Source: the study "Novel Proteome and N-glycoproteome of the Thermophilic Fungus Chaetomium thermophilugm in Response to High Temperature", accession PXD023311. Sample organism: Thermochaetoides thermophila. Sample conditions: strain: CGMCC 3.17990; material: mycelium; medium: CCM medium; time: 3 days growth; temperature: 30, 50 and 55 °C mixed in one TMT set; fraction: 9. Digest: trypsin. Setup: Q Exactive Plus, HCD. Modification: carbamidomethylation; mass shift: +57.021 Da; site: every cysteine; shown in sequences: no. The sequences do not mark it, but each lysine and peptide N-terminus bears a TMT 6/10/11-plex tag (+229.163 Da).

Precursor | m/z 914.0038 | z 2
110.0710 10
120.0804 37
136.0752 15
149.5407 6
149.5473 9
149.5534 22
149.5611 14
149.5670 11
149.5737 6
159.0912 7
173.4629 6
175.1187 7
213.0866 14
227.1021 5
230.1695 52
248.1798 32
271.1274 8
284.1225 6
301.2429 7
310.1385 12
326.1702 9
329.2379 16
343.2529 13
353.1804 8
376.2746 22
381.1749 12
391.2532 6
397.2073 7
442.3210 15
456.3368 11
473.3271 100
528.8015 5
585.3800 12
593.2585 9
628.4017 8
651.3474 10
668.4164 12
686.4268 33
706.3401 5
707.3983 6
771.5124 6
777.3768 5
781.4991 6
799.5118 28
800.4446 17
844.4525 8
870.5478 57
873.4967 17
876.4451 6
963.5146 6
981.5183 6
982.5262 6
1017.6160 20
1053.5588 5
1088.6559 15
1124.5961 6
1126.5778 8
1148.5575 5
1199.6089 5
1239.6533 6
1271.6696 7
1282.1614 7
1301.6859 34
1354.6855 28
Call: VLWGDYYLDPK (confidence 99%)
Formula: C83[13C]8H133N15[15N]2O22; Error: -4.9 ppm; Intensity explained: 35%; Species: Chaetomium thermophilum; Measured neutral mass: 1825.993 Da; Residues whose order the peaks leave open: G4-D5
Matched peaks: imm(Y) = 136.0752 | imm(W) = 159.0912 | cleaved tag = 230.1695 | a1 = 301.2429 | int LDP = 326.1702 | b1 = 329.2379 | y1 = 376.2746 | b2 = 442.3210 | y2 = 473.3271 | b3 = 628.4017 | b5 = 800.4446 | b6 = 963.5146 | b7 = 1126.5778 | y8 = 1199.6089 | b8 = 1239.6533 | b9 = 1354.6855